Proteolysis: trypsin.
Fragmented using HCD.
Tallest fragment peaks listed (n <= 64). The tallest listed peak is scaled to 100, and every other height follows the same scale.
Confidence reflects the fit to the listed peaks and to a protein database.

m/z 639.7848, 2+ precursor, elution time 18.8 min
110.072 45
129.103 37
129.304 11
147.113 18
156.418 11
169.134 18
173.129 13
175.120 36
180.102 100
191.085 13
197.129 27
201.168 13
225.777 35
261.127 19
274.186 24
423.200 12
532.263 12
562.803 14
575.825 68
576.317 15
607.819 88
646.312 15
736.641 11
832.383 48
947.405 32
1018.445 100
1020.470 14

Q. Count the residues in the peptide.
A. 11 residues in total.

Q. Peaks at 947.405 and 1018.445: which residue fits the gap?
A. Gap of 71.040 observed, consistent with residue mass 71.037 for alanine (A).

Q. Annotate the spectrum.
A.
m/z 175.120: y1 +R
m/z 274.186: y2 +V
m/z 646.312: y5 +ENE
m/z 832.383: y7 +GE
m/z 947.405: y8 +D
m/z 1018.445: y9 +A
m/z 261.127: b2 +LM[+15.9949]
m/z 197.129: b2-CH4SO

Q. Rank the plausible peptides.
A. LM[+15.9949]ADGEENEVR (almost certain, 99%)

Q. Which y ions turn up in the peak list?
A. y1, y2, y5, y7, y8 and y9.

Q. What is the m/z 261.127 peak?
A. The annotation at m/z 261.127 is b2, which stands for the first 2 residues (LM), charge 1+.

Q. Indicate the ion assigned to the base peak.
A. You are looking at y9 at m/z 1018.445, which corresponds to the last 9 residues (ADGEENEVR), charge 1+.